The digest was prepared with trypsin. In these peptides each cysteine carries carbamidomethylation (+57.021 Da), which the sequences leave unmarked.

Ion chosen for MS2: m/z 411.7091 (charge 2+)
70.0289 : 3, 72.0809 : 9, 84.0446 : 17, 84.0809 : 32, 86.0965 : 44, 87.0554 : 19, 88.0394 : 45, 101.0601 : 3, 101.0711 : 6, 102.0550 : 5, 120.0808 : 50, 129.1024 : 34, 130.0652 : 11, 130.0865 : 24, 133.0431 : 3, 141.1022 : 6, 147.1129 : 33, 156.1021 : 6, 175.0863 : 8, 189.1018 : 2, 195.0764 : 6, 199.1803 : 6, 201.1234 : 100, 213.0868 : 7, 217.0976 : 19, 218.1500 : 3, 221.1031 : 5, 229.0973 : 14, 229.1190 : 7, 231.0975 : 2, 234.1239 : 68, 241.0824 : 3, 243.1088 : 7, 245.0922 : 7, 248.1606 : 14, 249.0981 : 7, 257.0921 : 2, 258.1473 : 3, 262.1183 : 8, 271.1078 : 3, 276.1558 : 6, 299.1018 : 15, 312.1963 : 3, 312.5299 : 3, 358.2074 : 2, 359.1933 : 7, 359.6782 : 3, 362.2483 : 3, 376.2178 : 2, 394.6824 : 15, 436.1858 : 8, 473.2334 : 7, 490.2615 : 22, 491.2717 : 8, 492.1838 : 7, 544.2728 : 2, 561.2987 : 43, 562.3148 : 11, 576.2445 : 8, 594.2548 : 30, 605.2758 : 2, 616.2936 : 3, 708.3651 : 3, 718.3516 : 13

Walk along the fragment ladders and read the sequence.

Charge 2+ and m/z 411.7091 put the neutral mass of the precursor at 821.404 Da.

From a start of water plus a proton (19.018), the y ions read from the C-terminal end:
y1 147.1129: +128.0951 = K
y2 248.1606: +101.0477 = T
y3 376.2178: +128.0572 = Q
y4 490.2615: +114.0437 = N
y5 561.2987: +71.0372 = A
y6 708.3651: +147.0664 = F
Between the last y ion and the whole peptide (MH+): 114.05 = N

The matched peptide is NFANQTK, calculated mass 821.403 Da.

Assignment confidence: very high
Explained peaks:
y1 +K: 147.11
y2 +T: 248.16
y3 +Q: 376.22
y4 +N: 490.26
y5 +A: 561.30
y6 +F: 708.37
b2 +NF: 262.12
y1-H2O: 129.10
y1-NH3: 130.09
y3-H2O: 358.21
y3-NH3: 359.19
y4-NH3: 473.23
y5-NH3: 544.27
b2-NH3: 245.09
a1: 87.06
a2: 234.12
Q-NH3 immonium: 84.04
K-NH3 immonium: 84.08
Q immonium: 101.07
F immonium: 120.08